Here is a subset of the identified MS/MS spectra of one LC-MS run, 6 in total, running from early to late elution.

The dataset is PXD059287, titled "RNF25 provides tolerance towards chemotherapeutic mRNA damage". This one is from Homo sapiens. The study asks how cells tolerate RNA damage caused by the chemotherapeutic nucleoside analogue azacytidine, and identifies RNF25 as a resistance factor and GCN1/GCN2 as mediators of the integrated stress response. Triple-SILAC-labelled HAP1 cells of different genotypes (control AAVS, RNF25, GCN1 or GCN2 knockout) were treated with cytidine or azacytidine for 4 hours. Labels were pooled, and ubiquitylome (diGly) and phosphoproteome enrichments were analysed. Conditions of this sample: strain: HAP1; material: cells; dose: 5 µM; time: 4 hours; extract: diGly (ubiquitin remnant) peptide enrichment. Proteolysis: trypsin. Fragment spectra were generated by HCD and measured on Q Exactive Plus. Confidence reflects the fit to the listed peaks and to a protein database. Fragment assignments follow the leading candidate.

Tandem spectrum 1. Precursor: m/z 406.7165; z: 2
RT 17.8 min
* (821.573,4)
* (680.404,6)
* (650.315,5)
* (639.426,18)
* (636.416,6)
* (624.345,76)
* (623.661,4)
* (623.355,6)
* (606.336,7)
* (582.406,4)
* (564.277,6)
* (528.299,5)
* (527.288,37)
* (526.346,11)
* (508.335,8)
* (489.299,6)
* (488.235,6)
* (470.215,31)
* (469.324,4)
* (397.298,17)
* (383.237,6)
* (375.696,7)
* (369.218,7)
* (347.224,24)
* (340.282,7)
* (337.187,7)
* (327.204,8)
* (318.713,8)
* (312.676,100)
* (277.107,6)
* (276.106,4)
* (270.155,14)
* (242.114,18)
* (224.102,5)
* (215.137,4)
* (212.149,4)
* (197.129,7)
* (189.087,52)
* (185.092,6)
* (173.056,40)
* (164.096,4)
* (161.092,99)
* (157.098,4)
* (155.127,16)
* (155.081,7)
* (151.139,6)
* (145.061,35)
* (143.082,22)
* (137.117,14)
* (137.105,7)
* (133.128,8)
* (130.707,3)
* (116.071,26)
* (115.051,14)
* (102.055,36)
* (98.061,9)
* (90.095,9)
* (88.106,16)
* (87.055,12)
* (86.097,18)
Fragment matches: 155.13 = y1, 270.16 = y2, 383.24 = y3, 527.29 = y5, 624.35 = y6, 312.68 = y6++, 189.09 = b2, 137.12 = y1-H2O, 606.34 = y6-H2O, 161.09 = a2, 145.06 = internal GS, 155.08 = internal PG, 157.10 = internal SP-CO, 185.09 = internal SP, 224.10 = internal SPG-H2O, 242.11 = internal SPG, 86.10 = immonium L/I
Hits:
* TSPGSLDK[Label:13C(6)15N(2)] (99%)

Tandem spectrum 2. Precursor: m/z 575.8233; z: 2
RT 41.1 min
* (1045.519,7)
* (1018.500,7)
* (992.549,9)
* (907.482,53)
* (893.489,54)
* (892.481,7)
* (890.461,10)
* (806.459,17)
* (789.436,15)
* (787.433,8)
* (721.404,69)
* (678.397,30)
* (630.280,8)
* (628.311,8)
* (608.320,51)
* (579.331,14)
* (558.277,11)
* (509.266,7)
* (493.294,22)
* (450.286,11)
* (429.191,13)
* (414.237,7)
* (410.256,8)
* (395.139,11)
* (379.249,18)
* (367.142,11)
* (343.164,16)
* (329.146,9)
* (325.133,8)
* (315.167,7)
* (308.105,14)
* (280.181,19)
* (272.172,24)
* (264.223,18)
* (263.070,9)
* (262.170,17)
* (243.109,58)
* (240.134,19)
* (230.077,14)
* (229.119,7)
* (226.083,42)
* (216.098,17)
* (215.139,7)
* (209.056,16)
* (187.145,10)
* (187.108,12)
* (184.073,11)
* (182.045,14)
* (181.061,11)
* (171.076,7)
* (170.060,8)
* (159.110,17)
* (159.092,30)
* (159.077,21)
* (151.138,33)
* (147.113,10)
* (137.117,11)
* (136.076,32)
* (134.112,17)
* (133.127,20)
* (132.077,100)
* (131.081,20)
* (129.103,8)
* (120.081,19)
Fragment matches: 151.14 = y1, 264.22 = y2, 379.25 = y3, 450.29 = y4, 579.33 = y5, 678.40 = y6, 806.46 = y7, 893.49 = y8, 992.55 = y9, 159.08 = b2, 133.13 = y1-H2O, 134.11 = y1-NH3, 789.44 = y7-NH3, 240.13 = b3-H2O, 131.08 = a2, 315.17 = internal VSQ, 414.24 = internal VSQV
Hits:
* ASVSQVEADLK[Label:2H(4)] (90%)

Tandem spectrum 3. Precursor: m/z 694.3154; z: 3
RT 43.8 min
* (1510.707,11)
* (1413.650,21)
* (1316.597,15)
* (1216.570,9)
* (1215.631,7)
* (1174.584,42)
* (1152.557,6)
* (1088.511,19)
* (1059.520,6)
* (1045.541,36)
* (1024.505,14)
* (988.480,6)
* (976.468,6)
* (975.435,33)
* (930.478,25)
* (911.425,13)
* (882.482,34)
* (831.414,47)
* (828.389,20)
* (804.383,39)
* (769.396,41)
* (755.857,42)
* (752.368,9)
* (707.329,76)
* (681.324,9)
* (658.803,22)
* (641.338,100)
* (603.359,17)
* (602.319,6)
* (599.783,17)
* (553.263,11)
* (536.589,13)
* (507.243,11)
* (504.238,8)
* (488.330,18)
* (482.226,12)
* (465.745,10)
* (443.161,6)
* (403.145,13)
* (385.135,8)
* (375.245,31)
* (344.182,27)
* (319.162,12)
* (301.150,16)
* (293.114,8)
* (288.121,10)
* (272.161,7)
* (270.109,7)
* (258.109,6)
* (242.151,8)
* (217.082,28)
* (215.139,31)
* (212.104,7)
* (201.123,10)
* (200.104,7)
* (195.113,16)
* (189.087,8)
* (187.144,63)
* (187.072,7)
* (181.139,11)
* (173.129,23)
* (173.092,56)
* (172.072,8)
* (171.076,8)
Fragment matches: 181.14 = y1, 1316.60 = y10, 658.80 = y10++, 1413.65 = y11, 707.33 = y11++, 1510.71 = y12, 755.86 = y12++, 804.38 = y13++, 217.08 = b2, 288.12 = b3, 403.15 = b4, 270.11 = b3-H2O, 385.14 = b4-H2O, 189.09 = a2, 258.11 = internal ADA
Hits:
* TDADAPPPPEDWEEHVNR[Label:13C(6)] (90%)

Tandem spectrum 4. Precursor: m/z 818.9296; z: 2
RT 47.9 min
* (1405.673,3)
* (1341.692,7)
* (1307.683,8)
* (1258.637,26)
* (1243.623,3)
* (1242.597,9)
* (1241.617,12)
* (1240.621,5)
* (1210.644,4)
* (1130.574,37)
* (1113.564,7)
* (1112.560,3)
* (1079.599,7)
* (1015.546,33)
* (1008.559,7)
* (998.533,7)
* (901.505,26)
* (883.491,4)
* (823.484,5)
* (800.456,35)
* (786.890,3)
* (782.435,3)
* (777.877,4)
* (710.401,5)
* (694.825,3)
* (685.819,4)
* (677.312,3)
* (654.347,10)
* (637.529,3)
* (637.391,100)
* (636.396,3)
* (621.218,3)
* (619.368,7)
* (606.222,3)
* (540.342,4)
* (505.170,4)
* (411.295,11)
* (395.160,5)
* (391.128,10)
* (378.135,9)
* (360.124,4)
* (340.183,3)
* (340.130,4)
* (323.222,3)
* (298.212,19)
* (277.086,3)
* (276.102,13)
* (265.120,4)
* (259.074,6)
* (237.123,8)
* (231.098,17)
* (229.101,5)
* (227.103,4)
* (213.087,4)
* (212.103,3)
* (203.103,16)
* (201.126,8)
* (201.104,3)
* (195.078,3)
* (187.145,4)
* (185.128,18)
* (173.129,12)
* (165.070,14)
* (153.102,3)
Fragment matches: 323.22 = y3, 710.40 = y7, 823.48 = y8, 1008.56 = y10, 1079.60 = y11, 1210.64 = y12, 1307.68 = y13, 654.35 = y13++, 201.13 = b2, 173.13 = a2
Hits:
* SLEPMAGQLSNSVATK[Label:2H(4)] (90%)

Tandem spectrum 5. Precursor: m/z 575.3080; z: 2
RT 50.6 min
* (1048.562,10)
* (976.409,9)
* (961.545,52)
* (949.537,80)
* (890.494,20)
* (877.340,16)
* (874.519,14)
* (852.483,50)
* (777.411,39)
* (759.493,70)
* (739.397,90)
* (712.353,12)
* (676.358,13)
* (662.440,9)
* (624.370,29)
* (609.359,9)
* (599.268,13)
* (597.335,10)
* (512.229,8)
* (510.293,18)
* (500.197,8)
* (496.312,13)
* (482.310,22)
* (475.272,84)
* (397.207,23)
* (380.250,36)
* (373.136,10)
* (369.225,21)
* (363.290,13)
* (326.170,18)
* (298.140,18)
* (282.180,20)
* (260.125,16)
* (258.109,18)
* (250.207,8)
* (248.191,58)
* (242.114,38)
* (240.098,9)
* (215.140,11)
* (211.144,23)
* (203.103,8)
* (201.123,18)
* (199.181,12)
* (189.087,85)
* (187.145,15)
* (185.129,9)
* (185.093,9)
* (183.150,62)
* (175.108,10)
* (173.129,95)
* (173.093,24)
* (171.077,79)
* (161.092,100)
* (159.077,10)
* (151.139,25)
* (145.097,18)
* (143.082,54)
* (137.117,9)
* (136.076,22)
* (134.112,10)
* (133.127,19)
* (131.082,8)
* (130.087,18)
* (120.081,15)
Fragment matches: 151.14 = y1, 248.19 = y2, 676.36 = y5, 777.41 = y6, 890.49 = y7, 1048.56 = y9, 189.09 = b2, 260.13 = b3, 133.13 = y1-H2O, 134.11 = y1-NH3, 171.08 = b2-H2O, 242.11 = b3-H2O, 161.09 = a2
Hits:
* TSALTC[+125.0477]SLPK[+4.0251] (90%)

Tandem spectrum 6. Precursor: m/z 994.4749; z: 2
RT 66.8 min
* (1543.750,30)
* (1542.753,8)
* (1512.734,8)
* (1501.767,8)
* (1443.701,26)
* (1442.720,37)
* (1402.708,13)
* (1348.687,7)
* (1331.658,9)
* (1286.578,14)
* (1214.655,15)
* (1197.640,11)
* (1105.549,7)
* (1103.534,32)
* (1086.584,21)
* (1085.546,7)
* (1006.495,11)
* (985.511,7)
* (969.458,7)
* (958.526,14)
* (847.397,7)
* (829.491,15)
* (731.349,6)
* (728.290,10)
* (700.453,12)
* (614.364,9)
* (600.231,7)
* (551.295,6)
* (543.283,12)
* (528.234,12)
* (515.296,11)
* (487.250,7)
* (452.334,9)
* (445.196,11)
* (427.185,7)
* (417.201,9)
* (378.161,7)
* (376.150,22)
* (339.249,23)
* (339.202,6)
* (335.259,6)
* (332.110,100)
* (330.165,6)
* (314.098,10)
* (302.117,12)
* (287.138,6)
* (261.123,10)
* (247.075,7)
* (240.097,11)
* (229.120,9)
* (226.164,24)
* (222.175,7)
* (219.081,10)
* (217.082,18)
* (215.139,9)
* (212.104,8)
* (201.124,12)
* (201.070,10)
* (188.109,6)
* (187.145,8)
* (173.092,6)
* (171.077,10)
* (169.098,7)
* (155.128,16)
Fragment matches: 155.13 = y1, 226.16 = y2, 339.25 = y3, 452.33 = y4, 700.45 = y6, 829.49 = y7, 958.53 = y8, 1086.58 = y9, 1214.66 = y10, 1442.72 = y11, 1543.75 = y12, 217.08 = b2, 332.11 = b3, 445.20 = b4, 1197.64 = y10-NH3, 314.10 = b3-H2O, 427.19 = b4-H2O, 528.23 = b5-H2O, 417.20 = a4, 187.15 = internal LT-CO, 201.12 = internal DL-CO, 215.14 = internal LT, 229.12 = internal DL, 330.17 = internal DLT
Hits:
* TDDLTC[+125.0477]QQEETFLLAK[+8.0142] (90%)